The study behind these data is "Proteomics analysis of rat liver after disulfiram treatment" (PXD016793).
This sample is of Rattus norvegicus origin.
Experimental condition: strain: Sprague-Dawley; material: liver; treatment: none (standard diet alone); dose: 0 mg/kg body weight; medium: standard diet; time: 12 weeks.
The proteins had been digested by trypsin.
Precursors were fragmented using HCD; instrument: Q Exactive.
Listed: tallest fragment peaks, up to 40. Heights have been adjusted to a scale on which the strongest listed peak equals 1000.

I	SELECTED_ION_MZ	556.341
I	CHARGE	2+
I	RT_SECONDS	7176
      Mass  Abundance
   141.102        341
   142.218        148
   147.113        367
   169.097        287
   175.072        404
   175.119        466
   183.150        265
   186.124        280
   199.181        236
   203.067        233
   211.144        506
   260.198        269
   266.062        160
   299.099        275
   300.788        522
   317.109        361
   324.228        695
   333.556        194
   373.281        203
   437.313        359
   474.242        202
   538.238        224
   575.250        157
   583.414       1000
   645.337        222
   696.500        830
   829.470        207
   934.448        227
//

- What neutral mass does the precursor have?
  The m/z less the proton mass (1.00728), all multiplied by 2, is 1110.667 Da.

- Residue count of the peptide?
  Its length is 10 residues.

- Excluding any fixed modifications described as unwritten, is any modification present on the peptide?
  No modification to report.

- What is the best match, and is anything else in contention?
    DSNVLPIIIK, probability 99%

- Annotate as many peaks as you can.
    147.113 y1
  175.072 a2
  183.150 LP-CO internal
  203.067 b2
  211.144 LP internal
  260.198 y2
  299.099 b3-H2O
  317.109 b3
  324.228 LPI internal
  373.281 y3
  437.313 LPII internal
  583.414 y5
  696.500 y6

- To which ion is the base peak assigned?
  The peak at m/z 583.414 is y5: the last 5 residues (PIIIK), charge 1+.

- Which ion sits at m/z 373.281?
  It is y3 at m/z 373.281: the last 3 residues (IIK), charge 1+.

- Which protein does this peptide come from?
  Translation initiation factor IF-2, mitochondrial (Mtif2, A0ABZ3NN93), residues 515 to 524.